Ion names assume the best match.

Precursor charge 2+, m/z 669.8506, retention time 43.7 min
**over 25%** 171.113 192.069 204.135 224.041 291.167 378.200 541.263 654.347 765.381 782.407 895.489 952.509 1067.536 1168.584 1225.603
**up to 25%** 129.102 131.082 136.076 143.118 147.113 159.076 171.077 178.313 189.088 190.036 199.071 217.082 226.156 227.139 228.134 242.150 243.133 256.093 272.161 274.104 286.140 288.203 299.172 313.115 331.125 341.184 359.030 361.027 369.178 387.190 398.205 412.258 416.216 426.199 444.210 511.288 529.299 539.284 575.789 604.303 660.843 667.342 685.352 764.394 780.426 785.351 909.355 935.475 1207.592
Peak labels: y(1) 147.113, y(2) 204.135, y(3) 291.167, y(4) 378.200, y(5) 541.263, y(6) 654.347, y(7) 782.407, y(8) 895.489, y(9) 952.509, y(10) 1067.536, y(11) 1168.584, y(12) 1225.603, b(2) 171.113, b(3) 272.161, b(4) 387.190, b(5) 444.210, b(7) 685.352, y(1)-H2O 129.102, y(7)-H2O 764.394, y(7)-NH3 765.381, y(11)-H2O²⁺ 575.789, y(12)-H2O 1207.592, y(12)-H2O²⁺ 604.303, b(4)-H2O 369.178, b(5)-H2O 426.199, b(6)-H2O 539.284, b(7)-H2O 667.342, b(8)-H2O 780.426, a(2) 143.118, a(5) 416.216, precursor-H2O²⁺ 660.843, int(GT-CO) 131.082, int(GT) 159.076, int(TD-CO) 189.088, int(TD-H2O) 199.071, int(TD) 217.082, int(LQ) 242.150, int(GTD-H2O) 256.093, int(GTD) 274.104, int(DGL) 286.140, int(GLQ) 299.172, int(GTDG) 331.125, int(GLQL) 412.258, Imm-Y 136.076
Hits:
  LGTDGLQLYSSGK | very high, 99%
Molecular formula: C58H95N15O21
Calculated monoisotopic mass: 1337.6827 Da
Measured neutral mass: 1337.687 Da

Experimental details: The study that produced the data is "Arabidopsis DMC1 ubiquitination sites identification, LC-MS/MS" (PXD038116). The study asks how the meiotic recombinase DMC1 of Arabidopsis is ubiquitinated and degraded. Recombinant DMC1 expressed in and purified from E. coli was ubiquitinated in vitro and analysed by LC-MS/MS to map ubiquitinated lysines. Sample conditions: organism: Arabidopsis thaliana; material: recombinant DMC1 protein purified from Escherichia coli; treatment: in vitro ubiquitination assay. Peptides were generated by digestion with trypsin. Instrument: Orbitrap Fusion Lumos.